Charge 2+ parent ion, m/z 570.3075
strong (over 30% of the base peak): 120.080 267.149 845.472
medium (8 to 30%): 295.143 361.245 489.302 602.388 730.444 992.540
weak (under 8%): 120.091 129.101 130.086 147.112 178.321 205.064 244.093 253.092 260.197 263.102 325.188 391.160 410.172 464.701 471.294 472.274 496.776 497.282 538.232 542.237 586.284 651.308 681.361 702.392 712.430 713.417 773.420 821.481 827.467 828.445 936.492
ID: FFDQLQTLK
Posterior probability: 99%
Lower-ranked matches: none found
Modifications: none | Molecular formula: C54H82N12O15 | Calculated mass: 1138.6023 Da | Matched intensity: 92% | Backbone bonds with an ion: 8 of 8
Assigned peaks: Imm-F 120.080 | y1-H2O 129.101 | y1-NH3 130.086 | y1 147.112 | int. DQ 244.093 | y2 260.197 | int. FD 263.102 | a2 267.149 | b2 295.143 | y3 361.245 | int. FDQ 391.160 | b3 410.172 | y4-H2O 471.294 | y4-NH3 472.274 | y4 489.302 | y8++ 496.776 | y8++ isotope 497.282 | b4 538.232 | y5 602.388 | b5 651.308 | y6-H2O 712.430 | y6-NH3 713.417 | y6 730.444 | y7-H2O 827.467 | y7-NH3 828.445 | y7 845.472 | y8 992.540

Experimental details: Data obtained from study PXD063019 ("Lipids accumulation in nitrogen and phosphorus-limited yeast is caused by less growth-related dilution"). Species in the dataset: Yarrowia lipolytica and Rhodotorula toruloides. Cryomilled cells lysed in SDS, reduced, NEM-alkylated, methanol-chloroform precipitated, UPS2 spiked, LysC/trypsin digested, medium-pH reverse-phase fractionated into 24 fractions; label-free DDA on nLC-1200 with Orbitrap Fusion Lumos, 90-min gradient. Conditions of this sample: strain: IFO0880; material: cells; method: label-free data-dependent acquisition, Orbitrap Fusion Lumos. The sample was digested using trypsin. Precursor fragmentation: HCD.